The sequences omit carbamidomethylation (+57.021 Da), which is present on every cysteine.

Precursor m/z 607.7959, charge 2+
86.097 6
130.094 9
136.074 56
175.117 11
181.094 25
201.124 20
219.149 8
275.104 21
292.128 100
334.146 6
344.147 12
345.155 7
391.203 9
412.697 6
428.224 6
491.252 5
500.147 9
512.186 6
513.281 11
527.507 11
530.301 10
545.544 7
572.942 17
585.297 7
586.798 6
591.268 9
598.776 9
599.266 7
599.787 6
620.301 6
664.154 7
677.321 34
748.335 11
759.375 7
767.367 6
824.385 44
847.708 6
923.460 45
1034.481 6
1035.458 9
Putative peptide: YQVFGEQSTR - 99%
Molecular formula: C53H79N15O18
Calculated mass: 1213.5728 Da
Intensity explained: 57%
Annotation: y1 = 175.117 | y4 = 491.252 | y5 = 620.301 | y6 = 677.321 | y7 = 824.385 | y7^2+ = 412.697 | y8 = 923.460 | b2 = 292.128 | b3 = 391.203 | y9-NH3 = 1034.481 | b2-NH3 = 275.104 | immonium Y = 136.074

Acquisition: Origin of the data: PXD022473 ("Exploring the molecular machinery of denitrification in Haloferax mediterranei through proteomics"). Source species: Haloferax mediterranei ATCC 33500. Sample conditions: strain: R-4 (ATCC 33500); material: membrane fraction (detergent micelles); genotype: wild type; treatment: anaerobic with 50 mM nitrate (denitrifying); time: 6 days anaerobic incubation; medium: 20% salt water with 0.5% yeast extract; extract: Triton X-100 solubilised membrane proteins; method: reversed-phase peptide LC, positive ESI QTOF, Auto MS/MS. Protease for the digest: trypsin. These are CID spectra.